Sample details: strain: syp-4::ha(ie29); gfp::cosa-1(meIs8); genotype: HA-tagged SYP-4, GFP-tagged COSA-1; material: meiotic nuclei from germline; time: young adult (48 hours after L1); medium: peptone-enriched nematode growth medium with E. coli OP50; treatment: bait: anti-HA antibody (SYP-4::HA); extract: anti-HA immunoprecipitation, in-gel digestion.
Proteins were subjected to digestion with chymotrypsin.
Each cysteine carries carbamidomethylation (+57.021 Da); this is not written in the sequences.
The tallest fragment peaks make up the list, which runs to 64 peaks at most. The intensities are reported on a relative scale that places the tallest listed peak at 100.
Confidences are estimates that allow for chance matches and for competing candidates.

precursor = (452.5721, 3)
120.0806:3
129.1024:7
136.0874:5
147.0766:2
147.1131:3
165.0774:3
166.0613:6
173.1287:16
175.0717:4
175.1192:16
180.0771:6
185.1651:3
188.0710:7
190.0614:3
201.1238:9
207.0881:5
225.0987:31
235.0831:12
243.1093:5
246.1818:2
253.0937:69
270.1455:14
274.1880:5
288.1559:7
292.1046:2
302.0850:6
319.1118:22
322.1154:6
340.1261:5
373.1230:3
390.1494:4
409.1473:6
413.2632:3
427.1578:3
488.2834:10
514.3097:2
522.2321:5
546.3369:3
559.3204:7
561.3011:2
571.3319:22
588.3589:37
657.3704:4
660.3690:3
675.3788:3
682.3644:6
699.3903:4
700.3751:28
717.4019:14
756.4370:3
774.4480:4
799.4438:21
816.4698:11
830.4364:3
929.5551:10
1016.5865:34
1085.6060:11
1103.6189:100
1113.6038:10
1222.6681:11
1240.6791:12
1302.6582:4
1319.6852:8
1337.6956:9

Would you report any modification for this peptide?
No, nothing to report.

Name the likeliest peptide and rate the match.
DHSSIVEGTRVR
P(correct): 99%

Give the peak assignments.
175.1192 -> y1 +R, 274.1880 -> y2 +V, 588.3589 -> y5 +GTR, 717.4019 -> y6 +E, 816.4698 -> y7 +V, 929.5551 -> y8 +I, 1016.5865 -> y9 +S, 1103.6189 -> y10 +S, 1240.6791 -> y11 +H, 253.0937 -> b2 +DH, 340.1261 -> b3 +S, 427.1578 -> b4 +S, 413.2632 -> y3-17, 514.3097 -> y4-17, 571.3319 -> y5-17, 699.3903 -> y6-18, 700.3751 -> y6-17, 799.4438 -> y7-17, 1085.6060 -> y10-18, 1222.6681 -> y11-18, 235.0831 -> b2-18, 322.1154 -> b3-18, 409.1473 -> b4-18, 522.2321 -> b5-18, 225.0987 -> a2, 147.0766 -> internal SS-28, 173.1287 -> internal SI-28, 175.0717 -> internal SS, 201.1238 -> internal SI, 270.1455 -> internal SSI-18, 288.1559 -> internal SSI

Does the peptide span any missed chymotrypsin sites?
None were missed.

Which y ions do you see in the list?
y1, y2, y5, y6, y7, y8, y9, y10 and y11.

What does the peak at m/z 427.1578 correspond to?
The peak at m/z 427.1578 is assigned to b4, which represents the first 4 residues (DHSS), charge 1+.

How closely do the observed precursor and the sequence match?
The error is -0.6 ppm relative to the theoretical m/z of 452.5724.